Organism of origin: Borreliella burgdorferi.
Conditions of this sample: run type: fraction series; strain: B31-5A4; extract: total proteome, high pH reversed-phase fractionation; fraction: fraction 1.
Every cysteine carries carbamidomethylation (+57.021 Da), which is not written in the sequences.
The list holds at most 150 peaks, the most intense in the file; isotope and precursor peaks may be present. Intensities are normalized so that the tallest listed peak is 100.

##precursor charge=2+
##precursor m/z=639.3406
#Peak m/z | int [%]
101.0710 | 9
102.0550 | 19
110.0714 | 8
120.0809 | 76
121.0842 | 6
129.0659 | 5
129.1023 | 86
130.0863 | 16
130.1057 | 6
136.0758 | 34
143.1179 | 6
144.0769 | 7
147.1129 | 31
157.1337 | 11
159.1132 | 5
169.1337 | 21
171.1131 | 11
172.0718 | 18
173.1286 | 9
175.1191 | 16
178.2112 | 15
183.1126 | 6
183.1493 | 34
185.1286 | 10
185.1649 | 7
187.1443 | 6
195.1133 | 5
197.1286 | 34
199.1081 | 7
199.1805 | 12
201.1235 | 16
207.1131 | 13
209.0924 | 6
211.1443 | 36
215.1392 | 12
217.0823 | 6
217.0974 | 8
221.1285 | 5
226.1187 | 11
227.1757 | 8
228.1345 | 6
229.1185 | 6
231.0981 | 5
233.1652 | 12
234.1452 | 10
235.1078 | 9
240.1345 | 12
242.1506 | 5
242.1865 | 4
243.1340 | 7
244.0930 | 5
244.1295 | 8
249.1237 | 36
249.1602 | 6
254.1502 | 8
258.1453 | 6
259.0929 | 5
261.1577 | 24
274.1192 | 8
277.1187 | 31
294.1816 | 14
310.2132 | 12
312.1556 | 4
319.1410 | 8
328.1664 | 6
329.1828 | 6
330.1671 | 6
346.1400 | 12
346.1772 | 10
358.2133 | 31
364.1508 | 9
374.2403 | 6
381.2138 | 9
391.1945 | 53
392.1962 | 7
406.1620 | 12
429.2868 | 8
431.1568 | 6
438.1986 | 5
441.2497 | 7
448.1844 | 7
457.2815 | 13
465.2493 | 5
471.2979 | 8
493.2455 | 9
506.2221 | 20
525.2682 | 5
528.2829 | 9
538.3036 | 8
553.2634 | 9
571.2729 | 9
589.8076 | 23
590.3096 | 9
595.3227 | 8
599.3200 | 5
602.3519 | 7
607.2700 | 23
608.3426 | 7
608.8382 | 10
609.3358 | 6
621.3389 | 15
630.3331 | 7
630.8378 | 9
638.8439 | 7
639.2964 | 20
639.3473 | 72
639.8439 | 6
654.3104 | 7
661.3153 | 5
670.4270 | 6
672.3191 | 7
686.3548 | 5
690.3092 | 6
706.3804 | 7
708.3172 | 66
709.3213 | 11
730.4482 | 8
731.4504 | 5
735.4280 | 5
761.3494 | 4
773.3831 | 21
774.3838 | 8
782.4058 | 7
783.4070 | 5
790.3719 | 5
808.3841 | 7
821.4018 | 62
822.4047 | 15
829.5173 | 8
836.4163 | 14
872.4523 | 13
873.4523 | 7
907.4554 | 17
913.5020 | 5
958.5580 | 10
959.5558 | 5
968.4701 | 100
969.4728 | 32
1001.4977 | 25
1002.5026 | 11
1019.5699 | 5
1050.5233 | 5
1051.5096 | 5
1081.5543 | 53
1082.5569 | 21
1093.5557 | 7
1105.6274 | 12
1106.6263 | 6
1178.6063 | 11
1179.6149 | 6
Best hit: VPLFITTN(+0.98)SER 99%
PTMs: deamidation on N8
Precursor error: +0.3 ppm
Intensity explained: 41%
Precursor neutral mass: 1276.667 Da
Peak labels:
mz,ion
175.1191,y1
391.1945,y3
506.2221,y4
607.2700,y5
708.3172,y6
821.4018,y7
968.4701,y8
1081.5543,y9
1178.6063,y10
589.8076,y10^2
197.1286,b2
310.2132,b3
457.2815,b4
690.3092,y6-H2O
169.1337,a2
429.2868,a4
630.3331,p-H2O^2
639.3473,p^2
358.2133,internal PLF
374.2403,internal LFI
471.2979,internal PLFI
102.0550,imm(E)
120.0809,imm(F)
121.0842,imm(F) isotope
392.1962,y3 isotope
590.3096,y10^2 isotope
630.8378,p-H2O^2 isotope
639.8439,p^2 isotope
709.3213,y6 isotope
822.4047,y7 isotope
969.4728,y8 isotope
1082.5569,y9 isotope
1179.6149,y10 isotope